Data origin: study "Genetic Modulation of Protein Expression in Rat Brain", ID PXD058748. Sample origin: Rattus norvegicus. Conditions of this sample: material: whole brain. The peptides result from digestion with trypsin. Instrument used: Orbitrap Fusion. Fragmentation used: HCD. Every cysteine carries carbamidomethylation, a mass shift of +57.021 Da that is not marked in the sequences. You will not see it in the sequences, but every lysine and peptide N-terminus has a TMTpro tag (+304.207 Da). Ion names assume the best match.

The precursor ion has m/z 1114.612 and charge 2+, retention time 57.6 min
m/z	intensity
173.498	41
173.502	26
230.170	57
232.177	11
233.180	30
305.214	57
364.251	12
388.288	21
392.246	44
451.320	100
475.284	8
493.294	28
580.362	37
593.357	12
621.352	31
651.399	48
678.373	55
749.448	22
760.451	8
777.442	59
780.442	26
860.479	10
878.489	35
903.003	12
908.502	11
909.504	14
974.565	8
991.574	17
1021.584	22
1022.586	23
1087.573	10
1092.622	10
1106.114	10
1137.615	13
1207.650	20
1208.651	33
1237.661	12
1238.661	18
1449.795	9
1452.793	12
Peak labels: {"451.32": "y1", "580.36": "y2", "651.40": "y3", "780.44": "y4", "908.50": "y5", "1021.58": "y6", "1237.66": "y8", "392.25": "b1", "493.29": "b2", "621.35": "b3", "678.37": "b4", "777.44": "b5", "878.49": "b6", "991.57": "b7", "1092.62": "b8", "1207.65": "b9", "475.28": "b2-18", "860.48": "b6-18", "364.25": "a1", "593.36": "a3", "749.45": "a5", "305.21": "cleaved tag", "1022.59": "y6 isotope", "1238.66": "y8 isotope"}
Top candidate: STQGVTLTDLQEAEK
Confidence: very strong
Modified residues: only the fixed ones
Theoretical neutral mass: 2227.2193 Da
Intensity explained: 69%